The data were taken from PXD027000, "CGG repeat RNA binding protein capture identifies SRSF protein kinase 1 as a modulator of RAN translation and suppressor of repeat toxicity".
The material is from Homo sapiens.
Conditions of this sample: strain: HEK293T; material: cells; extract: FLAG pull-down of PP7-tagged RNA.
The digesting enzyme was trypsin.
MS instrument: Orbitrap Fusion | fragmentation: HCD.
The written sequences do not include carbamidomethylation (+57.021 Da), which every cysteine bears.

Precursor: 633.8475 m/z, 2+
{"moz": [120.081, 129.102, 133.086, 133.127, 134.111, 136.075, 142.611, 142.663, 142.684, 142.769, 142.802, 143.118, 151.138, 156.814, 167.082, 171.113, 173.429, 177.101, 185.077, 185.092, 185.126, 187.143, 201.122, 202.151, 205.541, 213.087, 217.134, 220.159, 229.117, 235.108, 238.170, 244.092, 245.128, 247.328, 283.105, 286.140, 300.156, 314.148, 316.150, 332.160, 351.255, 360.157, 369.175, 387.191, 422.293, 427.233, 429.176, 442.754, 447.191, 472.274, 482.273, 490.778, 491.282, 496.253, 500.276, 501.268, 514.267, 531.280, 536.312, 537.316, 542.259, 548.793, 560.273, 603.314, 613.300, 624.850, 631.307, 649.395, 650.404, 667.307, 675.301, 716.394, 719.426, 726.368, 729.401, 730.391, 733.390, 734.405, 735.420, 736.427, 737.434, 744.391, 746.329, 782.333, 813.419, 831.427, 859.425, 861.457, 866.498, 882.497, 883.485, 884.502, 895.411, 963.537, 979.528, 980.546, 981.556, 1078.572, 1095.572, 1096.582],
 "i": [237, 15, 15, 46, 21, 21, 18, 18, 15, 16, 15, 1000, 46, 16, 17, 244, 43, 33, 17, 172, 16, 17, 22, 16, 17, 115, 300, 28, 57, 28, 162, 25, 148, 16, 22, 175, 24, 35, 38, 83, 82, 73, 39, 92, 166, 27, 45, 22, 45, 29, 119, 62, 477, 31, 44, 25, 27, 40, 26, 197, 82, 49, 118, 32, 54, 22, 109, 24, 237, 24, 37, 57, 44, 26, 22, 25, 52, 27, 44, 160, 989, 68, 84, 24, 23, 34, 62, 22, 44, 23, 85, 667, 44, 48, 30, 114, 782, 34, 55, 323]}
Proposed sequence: GIDPFSLDALSK(+4)
Probability: 0.99
PTMs: a SILAC label on K12
Precursor error: -0.1 ppm
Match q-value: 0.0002
Protein: T-complex protein 1 subunit zeta (CCT6A, P40227)
Position in protein: 296-307
Observed mass: 1265.680 Da
Peak identities: [(151.138, "y1"), (238.170, "y2"), (351.255, "y3"), (422.293, "y4"), (537.316, "y5"), (650.404, "y6"), (737.434, "y7"), (884.502, "y8"), (442.754, "y8^2"), (981.556, "y9"), (491.282, "y9^2"), (1096.582, "y10"), (548.793, "y10^2"), (171.113, "b2"), (286.140, "b3"), (133.127, "y1-H2O"), (134.111, "y1-NH3"), (220.159, "y2-H2O"), (719.426, "y7-H2O"), (866.498, "y8-H2O"), (963.537, "y9-H2O"), (482.273, "y9-H2O^2"), (1078.572, "y10-H2O"), (143.118, "a2"), (624.850, "precursor-H2O^2"), (185.092, "int. DP-CO"), (201.122, "int. SL"), (213.087, "int. DP"), (217.134, "int. PF-CO"), (229.117, "int. ID"), (235.108, "int. FS"), (245.128, "int. PF"), (300.156, "int. LDA"), (314.148, "int. PFS-H2O"), (316.150, "int. SLD"), (332.160, "int. PFS"), (360.157, "int. DPF"), (387.191, "int. SLDA"), (447.191, "int. DPFS"), (560.273, "int. PFSLD"), (631.307, "int. PFSLDA"), (120.081, "immonium F")]